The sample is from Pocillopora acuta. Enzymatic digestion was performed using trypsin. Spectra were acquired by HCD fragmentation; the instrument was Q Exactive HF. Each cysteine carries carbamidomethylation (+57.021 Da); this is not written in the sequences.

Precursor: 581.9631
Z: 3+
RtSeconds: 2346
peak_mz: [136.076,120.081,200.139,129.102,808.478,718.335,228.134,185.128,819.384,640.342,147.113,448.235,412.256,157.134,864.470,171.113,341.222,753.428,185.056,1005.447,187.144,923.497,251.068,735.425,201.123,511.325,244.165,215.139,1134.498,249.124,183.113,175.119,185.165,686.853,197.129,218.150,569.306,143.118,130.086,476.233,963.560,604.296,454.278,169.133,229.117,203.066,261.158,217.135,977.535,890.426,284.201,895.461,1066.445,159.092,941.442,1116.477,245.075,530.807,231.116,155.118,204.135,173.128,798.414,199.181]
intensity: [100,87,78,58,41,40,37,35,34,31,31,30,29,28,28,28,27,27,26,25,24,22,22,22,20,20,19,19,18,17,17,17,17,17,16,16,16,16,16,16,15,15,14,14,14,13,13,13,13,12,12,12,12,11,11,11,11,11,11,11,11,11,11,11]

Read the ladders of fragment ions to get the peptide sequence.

Precursor m/z 581.9631 at 3+ works out to 1742.867 Da neutral mass.

y ladder, read from the C-terminal end, beginning with water plus a proton (19.018):
y1 147.113: +128.095 = K
y2 218.150: +71.037 = A
y4 476.233: +258.083 = a mass that would fit E + E
y5 604.296: +128.063 = Q
y6 718.335: +114.039 = N
y7 819.384: +101.049 = T
y8 890.426: +71.042 = A
y9 1005.447: +115.021 = D
y10 1134.498: +129.051 = E
Delta (MH+ - last y): 609.38 = a gap of unknown composition

For the b series, read from the N-terminus and start from a proton (1.007):
b2 228.134: +227.127 = maybe A + R, or L/I + N, or Q + V; order not shown
b3 341.222: +113.088 = L/I
b4 412.256: +71.034 = A
b5 511.325: +99.069 = V

Between the cleavages of b 511.325 and y 1134.498, by the precursor mass: 99.06 = V

Sequence with mass gaps: <gap 227.127>LAVVEDATNQ<gap 258.083>AK. L is written for L/I.

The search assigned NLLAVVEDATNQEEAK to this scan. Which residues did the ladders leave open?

NL accounts for the 227.127 gap (calc. 227.127).
EE accounts for the 258.083 gap (calc. 258.085).
The whole peptide comes to 1742.869 Da, against 1742.867 measured.

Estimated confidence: very strong
Ions assigned:
y1-H2O 129.102
y1-NH3 130.086
y1 147.113
a2 200.139
y2-NH3 201.123
y2 218.150
b2 228.134
b3 341.222
b4 412.256
y4 476.233
b5 511.325
y5 604.296
y6 718.335
y7 819.384
y8 890.426
y9 1005.447
y10-H2O 1116.477
y10 1134.498